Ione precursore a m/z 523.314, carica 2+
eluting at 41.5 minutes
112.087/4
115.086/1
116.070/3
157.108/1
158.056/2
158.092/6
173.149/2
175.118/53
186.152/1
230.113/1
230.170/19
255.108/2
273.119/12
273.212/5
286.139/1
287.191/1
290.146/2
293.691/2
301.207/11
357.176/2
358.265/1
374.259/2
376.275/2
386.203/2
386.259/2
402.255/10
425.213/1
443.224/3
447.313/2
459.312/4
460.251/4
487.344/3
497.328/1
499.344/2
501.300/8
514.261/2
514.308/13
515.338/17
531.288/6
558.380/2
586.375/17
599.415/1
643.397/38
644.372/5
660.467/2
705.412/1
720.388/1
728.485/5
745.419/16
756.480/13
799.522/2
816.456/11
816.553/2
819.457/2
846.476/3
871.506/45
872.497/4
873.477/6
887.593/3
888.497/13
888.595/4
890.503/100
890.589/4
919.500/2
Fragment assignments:
  175.118 y1
  871.506 b7
  643.397 b5
  230.170 tag ion
  586.375 b4
  515.338 b3
  745.419 y7
  756.480 b6
  514.308 parent-H2O 2+
  273.119 y2-NH3
  301.207 b1
  402.255 b2
  531.288 y5
  158.092 y1-NH3
  273.212 a1
  728.485 a6
  644.372 y6
  460.251 y4
  112.087 R-NH3 immonium
  872.497 b7 M+1
  487.344 a3
  443.224 y4-NH3
  386.203 y3-NH3
  558.380 a4
  374.259 a2
  514.261 y5-NH3
  357.176 internal-AGLD
  290.146 y2
  497.328 b3-H2O
  286.139 internal-GLD
  157.108 y1-H2O
Leading candidate: [TMT6plex]-ATLAGLDR
Certainty: 0.99
Lower-ranked matches: none in contention
Modified residues: a TMT 6/10/11-plex tag on the N-terminus
Molecular formula: C42[13C]4H81N12[15N]O14
Theoretical neutral mass: 1044.6130 Da
Matched intensity: 62%
Bond coverage: 7 of 7
From protein: enoyl-CoA hydratase (HADHA, A0ABI7XMS2)
Residues: 392-399
Protein's organism: Felis catus
Observed mass: 1044.613 Da
Order not shown by the fragments: none

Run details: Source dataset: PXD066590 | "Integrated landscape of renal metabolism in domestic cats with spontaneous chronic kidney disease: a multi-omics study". Sample origin: Felis catus. Recorded for this sample: material: kidney cortex. enzyme=trypsin. Acquisition was done on Orbitrap Fusion Lumos.